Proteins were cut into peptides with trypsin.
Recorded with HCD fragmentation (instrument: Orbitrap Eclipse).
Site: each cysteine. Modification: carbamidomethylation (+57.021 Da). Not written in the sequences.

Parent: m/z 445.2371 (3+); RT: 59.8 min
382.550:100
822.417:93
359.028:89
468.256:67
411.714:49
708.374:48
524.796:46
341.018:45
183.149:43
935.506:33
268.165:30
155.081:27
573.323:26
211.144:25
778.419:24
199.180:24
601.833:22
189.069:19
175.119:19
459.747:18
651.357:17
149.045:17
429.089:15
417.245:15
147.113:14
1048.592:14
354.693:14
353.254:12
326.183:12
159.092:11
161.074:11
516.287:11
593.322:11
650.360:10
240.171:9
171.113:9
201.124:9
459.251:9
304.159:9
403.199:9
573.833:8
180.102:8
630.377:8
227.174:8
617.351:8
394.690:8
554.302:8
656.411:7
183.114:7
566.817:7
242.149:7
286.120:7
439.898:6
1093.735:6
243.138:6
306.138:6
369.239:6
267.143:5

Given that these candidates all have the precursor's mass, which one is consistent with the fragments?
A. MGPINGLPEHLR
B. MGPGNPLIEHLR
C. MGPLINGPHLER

The peptide is MGPLINGPHLER (C). Matching b and y ions: 12 for A, 8 for B and 18 for C.

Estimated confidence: 99%
Matched peaks:
382.550  y10^3
822.417  y7
468.256  y8^2
411.714  y7^2
708.374  y6
524.796  y9^2
183.149  int PL-CO
935.506  y8
268.165  int GPL
155.081  int GP
573.323  y10^2
211.144  int PL
199.180  int LI-CO
601.833  y11^2
189.069  b2
175.119  y1
459.747  y8-NH3^2
651.357  y5
417.245  y3
1048.592  y9
354.693  y6^2
326.183  y5^2
161.074  a2
516.287  y9-NH3^2
593.322  y11-NH3^2
459.251  y8-H2O^2
304.159  y2
403.199  y7-NH3^2
227.174  int LI
554.302  y4
286.120  b3